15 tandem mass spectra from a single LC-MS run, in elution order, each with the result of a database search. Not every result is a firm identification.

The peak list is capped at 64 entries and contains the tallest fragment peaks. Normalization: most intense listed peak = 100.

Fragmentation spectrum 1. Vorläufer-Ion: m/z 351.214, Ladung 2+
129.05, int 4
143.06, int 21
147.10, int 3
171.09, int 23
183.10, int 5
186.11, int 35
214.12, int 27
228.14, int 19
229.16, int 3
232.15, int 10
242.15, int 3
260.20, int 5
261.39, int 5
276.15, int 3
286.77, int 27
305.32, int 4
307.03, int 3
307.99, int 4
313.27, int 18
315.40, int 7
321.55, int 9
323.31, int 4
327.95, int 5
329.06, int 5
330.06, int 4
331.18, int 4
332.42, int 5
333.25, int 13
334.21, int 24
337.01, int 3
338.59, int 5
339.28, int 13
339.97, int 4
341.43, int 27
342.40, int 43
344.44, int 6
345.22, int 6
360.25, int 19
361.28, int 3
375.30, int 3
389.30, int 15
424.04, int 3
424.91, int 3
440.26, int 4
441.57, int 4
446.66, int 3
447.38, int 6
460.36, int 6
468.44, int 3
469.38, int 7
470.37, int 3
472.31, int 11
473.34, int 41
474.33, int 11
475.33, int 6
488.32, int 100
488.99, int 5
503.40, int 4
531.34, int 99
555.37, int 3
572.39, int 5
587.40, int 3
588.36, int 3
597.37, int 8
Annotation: 147.10 = y1, 276.15 = y2, 389.30 = y3, 460.36 = y4, 531.34 = y5, 171.09 = b2, 242.15 = b3, 313.27 = b4, 555.37 = b6, 143.06 = a2, 214.12 = a3, 342.40 = precursor-H2O++
Candidates, best first:
* AVAALEK (confidence 90%)
Chemical formula: C31H56N8O10 | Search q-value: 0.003 | Order not shown by the fragments: A1-V2

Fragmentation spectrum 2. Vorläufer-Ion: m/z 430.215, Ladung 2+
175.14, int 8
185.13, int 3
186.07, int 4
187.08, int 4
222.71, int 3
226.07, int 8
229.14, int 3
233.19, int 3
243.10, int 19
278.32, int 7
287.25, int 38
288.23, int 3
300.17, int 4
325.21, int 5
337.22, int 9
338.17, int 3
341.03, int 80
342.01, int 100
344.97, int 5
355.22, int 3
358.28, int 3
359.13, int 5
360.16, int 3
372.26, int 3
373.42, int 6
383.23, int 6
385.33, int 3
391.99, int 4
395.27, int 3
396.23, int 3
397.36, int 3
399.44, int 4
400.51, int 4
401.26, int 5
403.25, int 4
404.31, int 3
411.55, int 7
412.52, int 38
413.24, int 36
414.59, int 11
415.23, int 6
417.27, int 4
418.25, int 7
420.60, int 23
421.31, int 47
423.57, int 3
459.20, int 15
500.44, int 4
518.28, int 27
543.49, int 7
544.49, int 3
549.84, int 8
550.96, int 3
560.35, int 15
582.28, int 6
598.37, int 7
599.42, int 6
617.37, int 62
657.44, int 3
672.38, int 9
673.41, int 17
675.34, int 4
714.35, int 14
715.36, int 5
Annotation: -
Candidates, best first: no confident match

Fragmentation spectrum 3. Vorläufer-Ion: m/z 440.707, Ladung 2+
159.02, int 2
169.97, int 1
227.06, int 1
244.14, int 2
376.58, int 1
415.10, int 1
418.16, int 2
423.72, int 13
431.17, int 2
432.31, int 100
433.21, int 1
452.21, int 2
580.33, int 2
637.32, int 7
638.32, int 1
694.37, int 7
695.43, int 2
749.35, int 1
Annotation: -
Candidates, best first: no reliable match

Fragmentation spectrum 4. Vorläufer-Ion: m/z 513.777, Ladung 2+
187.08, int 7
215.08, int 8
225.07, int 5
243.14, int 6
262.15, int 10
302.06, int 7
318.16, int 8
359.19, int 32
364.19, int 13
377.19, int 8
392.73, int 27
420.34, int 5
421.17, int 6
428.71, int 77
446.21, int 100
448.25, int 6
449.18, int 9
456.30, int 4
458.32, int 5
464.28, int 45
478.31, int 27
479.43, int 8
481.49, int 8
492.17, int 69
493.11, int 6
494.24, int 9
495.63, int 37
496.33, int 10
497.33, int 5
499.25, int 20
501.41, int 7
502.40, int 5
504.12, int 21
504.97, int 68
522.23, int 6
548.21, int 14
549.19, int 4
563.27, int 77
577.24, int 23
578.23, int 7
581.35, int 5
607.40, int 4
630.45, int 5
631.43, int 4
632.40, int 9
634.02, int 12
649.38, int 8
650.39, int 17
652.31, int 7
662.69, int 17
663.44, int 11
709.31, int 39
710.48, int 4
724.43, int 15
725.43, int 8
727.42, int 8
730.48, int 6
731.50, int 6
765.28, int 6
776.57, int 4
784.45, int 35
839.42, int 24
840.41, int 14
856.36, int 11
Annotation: -
Candidates, best first: unassigned

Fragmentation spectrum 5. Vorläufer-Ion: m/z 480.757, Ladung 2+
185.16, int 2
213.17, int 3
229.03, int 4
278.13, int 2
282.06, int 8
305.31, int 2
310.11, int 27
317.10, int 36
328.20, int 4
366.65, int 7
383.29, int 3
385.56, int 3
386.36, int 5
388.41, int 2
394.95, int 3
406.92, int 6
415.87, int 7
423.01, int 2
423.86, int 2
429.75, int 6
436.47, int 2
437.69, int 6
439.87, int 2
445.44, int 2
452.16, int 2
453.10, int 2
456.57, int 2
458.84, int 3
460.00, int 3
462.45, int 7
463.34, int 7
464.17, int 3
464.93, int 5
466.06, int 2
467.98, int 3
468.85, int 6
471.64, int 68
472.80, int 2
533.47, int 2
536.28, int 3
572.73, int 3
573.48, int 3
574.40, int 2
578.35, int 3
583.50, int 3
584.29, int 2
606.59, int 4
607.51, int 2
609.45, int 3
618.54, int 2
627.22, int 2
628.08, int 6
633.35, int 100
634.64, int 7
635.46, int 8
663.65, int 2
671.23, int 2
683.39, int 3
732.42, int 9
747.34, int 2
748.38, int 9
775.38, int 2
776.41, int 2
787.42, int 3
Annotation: 633.35 = y5, 317.10 = y5++, 732.42 = y6, 328.20 = b3, 310.11 = b3-H2O, 471.64 = precursor-H2O++
Candidates, best first:
* EVVPELM(+15.99)K (confidence 70%)

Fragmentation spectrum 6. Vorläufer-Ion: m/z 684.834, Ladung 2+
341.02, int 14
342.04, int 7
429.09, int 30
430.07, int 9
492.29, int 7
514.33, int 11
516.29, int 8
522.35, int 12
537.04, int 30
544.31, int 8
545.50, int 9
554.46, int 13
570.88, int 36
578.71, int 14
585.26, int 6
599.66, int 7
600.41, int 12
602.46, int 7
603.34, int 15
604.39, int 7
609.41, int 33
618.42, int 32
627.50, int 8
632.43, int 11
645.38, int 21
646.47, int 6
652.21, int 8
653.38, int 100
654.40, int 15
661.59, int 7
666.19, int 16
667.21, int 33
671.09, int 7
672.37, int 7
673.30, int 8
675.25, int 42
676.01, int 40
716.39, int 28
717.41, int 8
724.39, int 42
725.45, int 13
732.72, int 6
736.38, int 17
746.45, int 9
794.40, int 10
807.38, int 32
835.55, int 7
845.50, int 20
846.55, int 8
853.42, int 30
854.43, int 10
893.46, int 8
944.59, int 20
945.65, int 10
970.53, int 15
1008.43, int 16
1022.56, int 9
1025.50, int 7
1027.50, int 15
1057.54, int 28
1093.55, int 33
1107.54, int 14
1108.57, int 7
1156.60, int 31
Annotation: -
Candidates, best first: no reliable match

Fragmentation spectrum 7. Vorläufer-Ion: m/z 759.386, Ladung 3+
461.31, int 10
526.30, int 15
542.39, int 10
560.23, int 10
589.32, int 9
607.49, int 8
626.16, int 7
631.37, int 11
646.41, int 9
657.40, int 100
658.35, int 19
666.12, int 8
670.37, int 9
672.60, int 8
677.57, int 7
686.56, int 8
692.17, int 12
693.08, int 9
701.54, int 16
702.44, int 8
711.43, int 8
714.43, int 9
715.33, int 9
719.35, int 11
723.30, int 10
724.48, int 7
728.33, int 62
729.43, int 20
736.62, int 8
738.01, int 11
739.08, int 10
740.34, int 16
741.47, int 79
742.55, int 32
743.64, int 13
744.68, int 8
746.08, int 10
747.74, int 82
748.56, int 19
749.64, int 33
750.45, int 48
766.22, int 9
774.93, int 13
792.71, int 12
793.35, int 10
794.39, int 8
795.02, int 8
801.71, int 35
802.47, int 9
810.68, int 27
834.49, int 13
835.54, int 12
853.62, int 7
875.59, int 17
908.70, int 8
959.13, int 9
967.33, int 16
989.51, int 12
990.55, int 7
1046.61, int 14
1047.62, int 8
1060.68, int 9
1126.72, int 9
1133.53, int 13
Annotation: -
Candidates, best first: no confident match

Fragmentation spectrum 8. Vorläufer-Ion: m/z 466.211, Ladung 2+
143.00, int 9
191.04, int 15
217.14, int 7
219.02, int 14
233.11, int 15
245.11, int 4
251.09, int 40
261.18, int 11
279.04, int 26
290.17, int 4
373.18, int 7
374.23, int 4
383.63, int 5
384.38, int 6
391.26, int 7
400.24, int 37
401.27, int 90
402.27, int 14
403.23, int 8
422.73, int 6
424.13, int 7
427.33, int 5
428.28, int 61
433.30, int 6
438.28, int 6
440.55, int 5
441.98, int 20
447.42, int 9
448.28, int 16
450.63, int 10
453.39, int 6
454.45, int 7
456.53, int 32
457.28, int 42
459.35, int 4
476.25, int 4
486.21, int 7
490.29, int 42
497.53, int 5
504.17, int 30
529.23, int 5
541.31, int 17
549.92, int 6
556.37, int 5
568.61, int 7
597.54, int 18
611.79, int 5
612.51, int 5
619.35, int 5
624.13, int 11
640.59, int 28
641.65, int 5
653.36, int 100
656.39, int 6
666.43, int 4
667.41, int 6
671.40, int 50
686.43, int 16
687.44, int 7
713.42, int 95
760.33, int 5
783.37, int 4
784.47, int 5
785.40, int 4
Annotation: 290.17 = y2, 490.29 = y4, 653.36 = y5, 279.04 = b2, 441.98 = b3, 529.23 = b4, 261.18 = b2-H2O, 424.13 = b3-H2O, 624.13 = b5-H2O, 251.09 = a2, 457.28 = precursor-H2O++
Candidates, best first:
* DYYSLDR (confidence 50%)

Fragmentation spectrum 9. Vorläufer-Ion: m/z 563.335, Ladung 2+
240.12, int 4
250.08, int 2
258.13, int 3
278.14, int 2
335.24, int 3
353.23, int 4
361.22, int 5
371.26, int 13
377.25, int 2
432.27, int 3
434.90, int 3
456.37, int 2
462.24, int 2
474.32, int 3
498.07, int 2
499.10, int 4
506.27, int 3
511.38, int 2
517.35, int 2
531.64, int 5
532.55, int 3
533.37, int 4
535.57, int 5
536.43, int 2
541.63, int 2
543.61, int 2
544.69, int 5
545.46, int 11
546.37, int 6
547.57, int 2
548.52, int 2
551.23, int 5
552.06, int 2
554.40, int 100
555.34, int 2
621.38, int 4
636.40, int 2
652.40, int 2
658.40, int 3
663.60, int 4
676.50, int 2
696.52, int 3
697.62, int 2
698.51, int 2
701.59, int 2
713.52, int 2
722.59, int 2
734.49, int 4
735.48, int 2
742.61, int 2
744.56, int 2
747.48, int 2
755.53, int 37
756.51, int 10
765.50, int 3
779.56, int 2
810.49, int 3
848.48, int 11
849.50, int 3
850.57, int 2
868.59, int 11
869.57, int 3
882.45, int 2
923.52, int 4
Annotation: 361.22 = y3, 432.27 = y4, 545.46 = y5, 658.40 = y6, 755.53 = y7, 868.59 = y8, 258.13 = b2, 371.26 = b3, 765.50 = b7, 240.12 = b2-H2O, 353.23 = b3-H2O, 554.40 = precursor-H2O++, 756.51 = y7 iso1, 869.57 = y8 iso1
Candidates, best first:
* EKLPLLAGER (confidence 98%)
Chemical formula: C50H88N14O15 | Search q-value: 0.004 | Order not shown by the fragments: E1-K2, G8-R10

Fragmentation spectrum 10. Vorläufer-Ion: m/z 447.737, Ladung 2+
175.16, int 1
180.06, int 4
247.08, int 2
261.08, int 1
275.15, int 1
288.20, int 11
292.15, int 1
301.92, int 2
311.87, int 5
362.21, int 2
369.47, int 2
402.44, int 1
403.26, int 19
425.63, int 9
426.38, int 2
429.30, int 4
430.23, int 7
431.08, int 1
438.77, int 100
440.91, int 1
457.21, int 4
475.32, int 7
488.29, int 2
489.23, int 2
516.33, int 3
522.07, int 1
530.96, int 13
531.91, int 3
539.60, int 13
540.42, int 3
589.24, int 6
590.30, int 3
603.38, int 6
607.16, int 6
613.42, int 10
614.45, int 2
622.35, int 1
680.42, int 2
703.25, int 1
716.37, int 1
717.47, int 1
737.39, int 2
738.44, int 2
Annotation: 288.20 = y2, 403.26 = y3, 516.33 = y4, 603.38 = y5, 607.16 = b5, 362.21 = b3-NH3, 475.32 = b4-NH3, 589.24 = b5-H2O, 438.77 = precursor-H2O++
Candidates, best first:
* QYSIDLR (confidence 85%)
Chemical formula: C39H63N11O13 | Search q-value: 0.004 | Order not shown by the fragments: Q1-Y2, L6-R7

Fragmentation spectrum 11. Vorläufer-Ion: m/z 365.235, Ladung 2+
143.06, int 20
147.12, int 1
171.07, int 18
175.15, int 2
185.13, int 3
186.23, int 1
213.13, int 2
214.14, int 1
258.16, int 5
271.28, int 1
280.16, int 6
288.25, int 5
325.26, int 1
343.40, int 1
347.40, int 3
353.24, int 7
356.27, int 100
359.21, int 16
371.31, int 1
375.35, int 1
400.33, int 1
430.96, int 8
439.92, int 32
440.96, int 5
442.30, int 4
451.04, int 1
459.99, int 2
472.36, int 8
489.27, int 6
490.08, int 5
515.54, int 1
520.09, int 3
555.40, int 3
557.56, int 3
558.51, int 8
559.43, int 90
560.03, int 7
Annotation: 288.25 = y2, 359.21 = y3, 472.36 = y4, 559.43 = y5, 280.16 = y5++, 171.07 = b2, 258.16 = b3, 371.31 = b4, 442.30 = b5, 555.40 = b6, 353.24 = b4-H2O, 143.06 = a2, 356.27 = precursor-H2O++
Candidates, best first:
* GISLALR (confidence 85%)
Chemical formula: C32H60N10O9 | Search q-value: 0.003 | Order not shown by the fragments: G1-I2

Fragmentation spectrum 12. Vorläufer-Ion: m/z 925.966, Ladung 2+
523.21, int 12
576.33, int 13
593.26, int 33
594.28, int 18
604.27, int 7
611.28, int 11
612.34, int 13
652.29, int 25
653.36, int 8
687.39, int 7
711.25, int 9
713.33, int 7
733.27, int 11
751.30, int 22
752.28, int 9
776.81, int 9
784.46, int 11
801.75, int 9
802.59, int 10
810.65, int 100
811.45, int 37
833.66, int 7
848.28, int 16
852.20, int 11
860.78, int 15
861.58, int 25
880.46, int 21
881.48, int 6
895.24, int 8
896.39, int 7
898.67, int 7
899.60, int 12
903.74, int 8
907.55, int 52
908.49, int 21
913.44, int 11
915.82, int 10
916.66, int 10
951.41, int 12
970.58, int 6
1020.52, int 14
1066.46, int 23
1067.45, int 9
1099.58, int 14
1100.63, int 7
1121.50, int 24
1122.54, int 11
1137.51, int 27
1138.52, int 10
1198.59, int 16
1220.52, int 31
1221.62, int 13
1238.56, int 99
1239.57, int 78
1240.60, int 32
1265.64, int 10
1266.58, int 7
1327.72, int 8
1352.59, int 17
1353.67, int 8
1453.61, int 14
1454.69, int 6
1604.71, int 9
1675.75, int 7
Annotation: -
Candidates, best first: unknown

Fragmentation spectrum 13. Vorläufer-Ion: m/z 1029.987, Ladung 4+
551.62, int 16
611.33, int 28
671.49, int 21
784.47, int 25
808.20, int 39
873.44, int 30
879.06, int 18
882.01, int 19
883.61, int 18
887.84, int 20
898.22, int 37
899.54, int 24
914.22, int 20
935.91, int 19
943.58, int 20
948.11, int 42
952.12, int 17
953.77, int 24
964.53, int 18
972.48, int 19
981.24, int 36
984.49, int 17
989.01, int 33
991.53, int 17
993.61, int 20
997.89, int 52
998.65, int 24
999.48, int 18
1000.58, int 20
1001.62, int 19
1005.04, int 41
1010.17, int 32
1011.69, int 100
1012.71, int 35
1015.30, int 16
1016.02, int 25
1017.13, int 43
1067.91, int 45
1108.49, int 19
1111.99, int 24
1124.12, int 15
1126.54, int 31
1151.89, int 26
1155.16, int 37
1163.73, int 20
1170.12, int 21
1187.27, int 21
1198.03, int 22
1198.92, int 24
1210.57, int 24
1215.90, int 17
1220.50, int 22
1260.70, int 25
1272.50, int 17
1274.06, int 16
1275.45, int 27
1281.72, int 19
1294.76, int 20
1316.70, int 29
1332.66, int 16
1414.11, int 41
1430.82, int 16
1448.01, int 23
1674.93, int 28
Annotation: 1015.30 = y8, 1260.70 = y10, 887.84 = y15++, 899.54 = b9, 993.61 = b18++, 984.49 = b18-H2O++ or a10
Candidates, best first:
* ANAETVAEIIEKFKAQELEEVTVENAC(+71.04)AQHGC(+71.04)HPHE (confidence 65%)

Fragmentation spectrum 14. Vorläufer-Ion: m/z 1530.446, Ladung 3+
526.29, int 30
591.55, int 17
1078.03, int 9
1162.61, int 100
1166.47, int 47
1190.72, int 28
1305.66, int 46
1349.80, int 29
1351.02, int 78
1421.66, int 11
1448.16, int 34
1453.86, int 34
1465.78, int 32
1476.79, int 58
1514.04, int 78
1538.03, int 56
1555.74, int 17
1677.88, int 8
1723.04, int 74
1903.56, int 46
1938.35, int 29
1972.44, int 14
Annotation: -
Candidates, best first: unassigned

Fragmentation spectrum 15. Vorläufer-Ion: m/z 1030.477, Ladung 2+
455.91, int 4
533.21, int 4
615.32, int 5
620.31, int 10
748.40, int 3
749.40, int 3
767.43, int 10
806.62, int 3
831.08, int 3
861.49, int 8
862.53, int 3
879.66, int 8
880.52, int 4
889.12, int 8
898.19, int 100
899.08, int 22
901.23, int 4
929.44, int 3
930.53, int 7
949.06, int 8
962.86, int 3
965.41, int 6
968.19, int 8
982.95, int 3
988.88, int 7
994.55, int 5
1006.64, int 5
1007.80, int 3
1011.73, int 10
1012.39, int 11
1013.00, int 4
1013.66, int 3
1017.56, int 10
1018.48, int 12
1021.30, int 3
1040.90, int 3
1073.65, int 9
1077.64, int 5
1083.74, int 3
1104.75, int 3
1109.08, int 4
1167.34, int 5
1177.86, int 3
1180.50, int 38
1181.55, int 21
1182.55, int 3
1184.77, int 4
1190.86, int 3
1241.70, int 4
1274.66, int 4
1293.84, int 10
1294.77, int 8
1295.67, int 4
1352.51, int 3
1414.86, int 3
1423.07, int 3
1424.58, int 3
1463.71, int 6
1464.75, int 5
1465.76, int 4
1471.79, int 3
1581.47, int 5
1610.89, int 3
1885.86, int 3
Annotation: -
Candidates, best first: no reliable match

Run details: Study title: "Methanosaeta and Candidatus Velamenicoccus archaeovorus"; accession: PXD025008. Differential ultracentrifugation (10 000 S and 100 S), protein extraction, SDS-PAGE with 10 slices per lane, in-gel trypsin digestion, C18 ZipTip cleanup, Easy-nLC II nano-HPLC with LTQ Orbitrap Velos MS/MS. Digested with trypsin. Instrument = LTQ Orbitrap Velos; fragmentation = CID. MS2 resolution: low (0.5 m/z tolerance).